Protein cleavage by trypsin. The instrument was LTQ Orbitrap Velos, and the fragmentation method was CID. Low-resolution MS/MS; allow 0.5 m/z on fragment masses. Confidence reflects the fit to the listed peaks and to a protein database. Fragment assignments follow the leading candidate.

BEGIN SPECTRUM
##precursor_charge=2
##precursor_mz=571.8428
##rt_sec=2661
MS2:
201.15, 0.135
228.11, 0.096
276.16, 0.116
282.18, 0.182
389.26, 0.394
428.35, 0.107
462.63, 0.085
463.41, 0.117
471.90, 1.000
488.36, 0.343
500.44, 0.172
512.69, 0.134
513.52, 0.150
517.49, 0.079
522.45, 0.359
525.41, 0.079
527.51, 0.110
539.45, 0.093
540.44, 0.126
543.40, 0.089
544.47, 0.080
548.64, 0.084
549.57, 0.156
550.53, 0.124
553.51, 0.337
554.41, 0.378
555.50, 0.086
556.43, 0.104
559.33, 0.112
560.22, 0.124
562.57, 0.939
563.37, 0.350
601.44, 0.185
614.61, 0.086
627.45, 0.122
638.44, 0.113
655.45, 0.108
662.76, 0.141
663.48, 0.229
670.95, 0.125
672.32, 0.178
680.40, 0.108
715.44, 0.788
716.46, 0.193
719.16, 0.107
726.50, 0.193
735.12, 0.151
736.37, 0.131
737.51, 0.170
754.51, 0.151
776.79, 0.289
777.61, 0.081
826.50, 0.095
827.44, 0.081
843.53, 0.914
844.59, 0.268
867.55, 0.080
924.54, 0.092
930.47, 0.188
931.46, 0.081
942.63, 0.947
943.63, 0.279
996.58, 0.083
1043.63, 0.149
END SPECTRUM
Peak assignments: 201.15: b2, 276.16: y2, 282.18: b3-H2O, 389.26: y3, 428.35: b4, 471.90: y8 2+, 488.36: y4, 522.45: y9 2+, 525.41: b5-NH3, 562.57: p-H2O 2+, 601.44: y5, 627.45: a6, 638.44: b6-NH3, 655.45: b6, 715.44: y6, 716.46: y6 M+1, 726.50: a7, 737.51: b7-NH3, 754.51: b7, 826.50: y7-NH3, 843.53: y7, 844.59: y7 M+1, 867.55: b8, 942.63: y8, 943.63: y8 M+1, 996.58: b9, 1043.63: y9
Likeliest peptide: VTVQNLVIEK, probability 99%
Monoisotopic mass: 1141.6707 Da | Share of listed intensity explained: 62% | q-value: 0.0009 | Observed mass: 1141.671 Da | Residues whose order the peaks leave open: none